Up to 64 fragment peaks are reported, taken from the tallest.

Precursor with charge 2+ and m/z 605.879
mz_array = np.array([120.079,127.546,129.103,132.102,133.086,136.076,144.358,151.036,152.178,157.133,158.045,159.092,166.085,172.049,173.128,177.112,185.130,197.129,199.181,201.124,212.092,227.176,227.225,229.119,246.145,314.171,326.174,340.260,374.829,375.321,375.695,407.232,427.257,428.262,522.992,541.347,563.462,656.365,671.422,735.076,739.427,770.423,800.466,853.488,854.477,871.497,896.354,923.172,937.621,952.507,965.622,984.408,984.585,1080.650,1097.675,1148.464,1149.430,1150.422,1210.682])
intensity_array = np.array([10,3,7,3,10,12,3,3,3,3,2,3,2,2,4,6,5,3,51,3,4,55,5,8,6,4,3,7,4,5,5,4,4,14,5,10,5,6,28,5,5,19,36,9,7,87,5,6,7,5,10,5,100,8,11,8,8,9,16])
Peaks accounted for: 132.102 is y1 | 246.145 is y2 | 671.422 is y6 | 800.466 is y7 | 871.497 is y8 | 984.585 is y9 | 1097.675 is y10 | 227.176 is b2 | 340.260 is b3 | 965.622 is b9 | 229.119 is y2-NH3 | 853.488 is y8-H2O | 854.477 is y8-NH3 | 1080.650 is y10-NH3 | 199.181 is a2 | 937.621 is a9 | 157.133 is internal-LA-CO | 185.130 is internal-LA | 314.171 is internal-LAE | 427.257 is internal-LLAE
Possible identities:
* ILLAEGRLVNL | very high
Chemical formula: C55H99N15O15; Monoisotopic mass: 1209.7445 Da; Intensity explained: 66%; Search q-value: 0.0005; Protein: Adenosylhomocysteinase (AHCY, P23526); Location: 337-347; Species: Homo sapiens; Residues the ladder does not order: G6-V9

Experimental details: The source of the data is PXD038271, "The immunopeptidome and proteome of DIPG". The analysed material came from Homo sapiens. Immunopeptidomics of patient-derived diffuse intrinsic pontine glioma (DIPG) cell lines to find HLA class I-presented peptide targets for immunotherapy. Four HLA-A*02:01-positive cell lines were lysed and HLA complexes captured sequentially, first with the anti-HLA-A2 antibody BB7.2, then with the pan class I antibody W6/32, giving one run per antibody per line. Sample details: strain: SU-DIPG35; material: cultured cells; health: diffuse intrinsic pontine glioma; medium: tumor stem medium; extract: HLA-A2 peptide pull-down (BB7.2); method: Q Exactive Plus, nanoLC-MS/MS DDA. Measurement was carried out with no protease digestion.